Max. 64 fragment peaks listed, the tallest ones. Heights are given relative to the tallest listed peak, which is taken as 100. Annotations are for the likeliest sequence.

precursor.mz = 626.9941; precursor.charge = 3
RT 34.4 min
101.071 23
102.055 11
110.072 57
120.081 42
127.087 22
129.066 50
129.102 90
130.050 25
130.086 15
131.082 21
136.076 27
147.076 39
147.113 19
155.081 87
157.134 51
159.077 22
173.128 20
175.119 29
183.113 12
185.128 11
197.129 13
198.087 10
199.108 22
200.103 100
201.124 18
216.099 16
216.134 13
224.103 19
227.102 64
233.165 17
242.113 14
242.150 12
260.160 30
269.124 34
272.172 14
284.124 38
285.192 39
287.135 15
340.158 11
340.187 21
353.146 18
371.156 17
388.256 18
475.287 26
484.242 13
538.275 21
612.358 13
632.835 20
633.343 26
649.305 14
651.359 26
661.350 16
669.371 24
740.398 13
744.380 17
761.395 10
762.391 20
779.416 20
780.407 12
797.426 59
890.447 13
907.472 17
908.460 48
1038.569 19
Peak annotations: 101.071 a2, 102.055 imm E, 110.072 imm H, 129.066 b2, 130.050 y1-NH3, 147.076 y1, 198.087 internal ASG-H2O, 200.103 b3, 216.099 internal ASG, 224.103 internal SGP-H2O, 242.113 internal SGP, 242.150 y2-H2O, 260.160 y2, 284.124 internal GPE, 340.187 internal PEL, 371.156 internal SGPE, 388.256 y3, 475.287 y4, 632.835 y12²⁺, 633.343 y12²⁺+i, 651.359 y6-H2O, 661.350 y13²⁺, 669.371 y6, 779.416 y8-H2O, 780.407 y8-NH3, 797.426 y8, 907.472 y9-H2O, 908.460 y9-NH3, 1038.569 y10
Sequence: AGAISASGPELQGAGHSKLQ (prob. 98%)
Calculated mass: 1877.9595 Da
Mass error: +0.5 ppm
Explained intensity: 48%

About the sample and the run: Source species: Homo sapiens. Experimental condition: material: primary fibroblasts; treatment: untreated control; extract: cytoplasmic fraction; method: LC-MS/MS data-dependent, Q Exactive, label-free. The technique used to fragment the peptides was HCD.